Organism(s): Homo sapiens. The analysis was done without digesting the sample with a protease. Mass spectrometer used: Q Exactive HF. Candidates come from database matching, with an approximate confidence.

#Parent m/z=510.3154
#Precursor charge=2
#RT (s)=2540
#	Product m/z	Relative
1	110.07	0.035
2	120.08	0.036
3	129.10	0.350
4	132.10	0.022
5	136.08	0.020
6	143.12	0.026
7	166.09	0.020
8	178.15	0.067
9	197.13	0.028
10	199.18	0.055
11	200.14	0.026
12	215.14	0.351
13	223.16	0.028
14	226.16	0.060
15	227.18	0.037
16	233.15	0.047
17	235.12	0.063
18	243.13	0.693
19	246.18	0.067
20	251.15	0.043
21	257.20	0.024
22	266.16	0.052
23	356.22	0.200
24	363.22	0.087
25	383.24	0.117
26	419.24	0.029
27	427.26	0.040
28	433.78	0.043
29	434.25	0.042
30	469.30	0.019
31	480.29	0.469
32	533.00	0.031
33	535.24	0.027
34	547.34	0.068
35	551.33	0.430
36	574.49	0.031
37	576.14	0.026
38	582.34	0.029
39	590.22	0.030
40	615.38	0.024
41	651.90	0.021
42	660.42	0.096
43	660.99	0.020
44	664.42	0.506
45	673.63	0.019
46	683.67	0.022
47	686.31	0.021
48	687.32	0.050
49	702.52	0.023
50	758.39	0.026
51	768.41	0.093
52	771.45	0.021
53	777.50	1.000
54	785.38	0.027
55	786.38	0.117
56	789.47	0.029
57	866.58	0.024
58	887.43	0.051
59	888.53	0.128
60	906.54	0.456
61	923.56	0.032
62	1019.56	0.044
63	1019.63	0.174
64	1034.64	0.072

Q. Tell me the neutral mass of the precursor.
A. 1018.616 Da, the result of (m/z minus 1.00728) times 2.

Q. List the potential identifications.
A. IEIIAPHKV, 99%

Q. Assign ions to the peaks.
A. imm(H) = 110.07 | int(II-28) = 199.18 | a2 = 215.14 | int(II) = 227.18 | int(PH) = 235.12 | b2 = 243.13 | y2 = 246.18 | int(HK) = 266.16 | b3 = 356.22 | int(PHK) = 363.22 | y3 = 383.24 | int(IAPH) = 419.24 | int(EIIA) = 427.26 | int(APHK) = 434.25 | b4 = 469.30 | y4 = 480.29 | y5 = 551.33 | y6 = 664.42 | y7 = 777.50 | y8-18 = 888.53 | y8 = 906.54 | prec = 1019.63